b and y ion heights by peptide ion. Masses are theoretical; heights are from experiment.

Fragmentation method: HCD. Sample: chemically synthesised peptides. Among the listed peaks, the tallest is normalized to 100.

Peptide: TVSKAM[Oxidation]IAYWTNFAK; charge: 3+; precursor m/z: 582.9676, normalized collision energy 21
147.113 2 = y(1)
201.123 19 = b(2)
374.207 13 = b(7)(2+)
383.698 6 = y(6)(2+)
409.726 21 = b(8)(2+)
465.229 5 = y(7)(2+)
479.261 2 = y(4)
491.257 8 = b(9)(2+)
580.309 17 = y(5)
634.323 6 = b(6)
747.407 9 = b(7)
766.388 28 = y(6)
773.890 100 = y(13)(2+)
818.444 16 = b(8)
929.452 36 = y(7)
981.507 5 = b(9)
1000.489 6 = y(8)

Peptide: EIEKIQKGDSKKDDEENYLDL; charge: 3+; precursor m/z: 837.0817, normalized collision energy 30
132.102 46 = y(1)
243.134 37 = b(2)
247.129 100 = y(2)
360.213 12 = y(3)
613.356 20 = b(5)
936.963 29 = b(16)(2+)
993.984 59 = b(17)(2+)
1069.534 17 = y(18)(2+)
1075.516 52 = b(18)(2+)

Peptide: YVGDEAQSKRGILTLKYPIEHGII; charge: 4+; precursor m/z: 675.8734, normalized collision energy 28
132.102 5 = y(1)
263.139 20 = b(2)
320.160 1 = b(3)
389.727 4 = y(7)(2+)
435.187 1 = b(4)
439.266 2 = y(4)
471.258 2 = y(8)(2+)
568.309 1 = y(5)
587.328 1 = b(16)(3+)
641.683 2 = b(17)(3+)
756.102 4 = y(20)(3+)
778.446 11 = y(7)
794.444 3 = y(21)(3+)
813.452 100 = y(22)(3+)
816.441 2 = b(15)(2+)
819.436 6 = b(22)(3+)
846.474 12 = y(23)(3+)
857.131 2 = b(23)(3+)
880.489 6 = b(16)(2+)
941.509 5 = y(8)
962.020 2 = b(17)(2+)
1069.604 3 = y(9)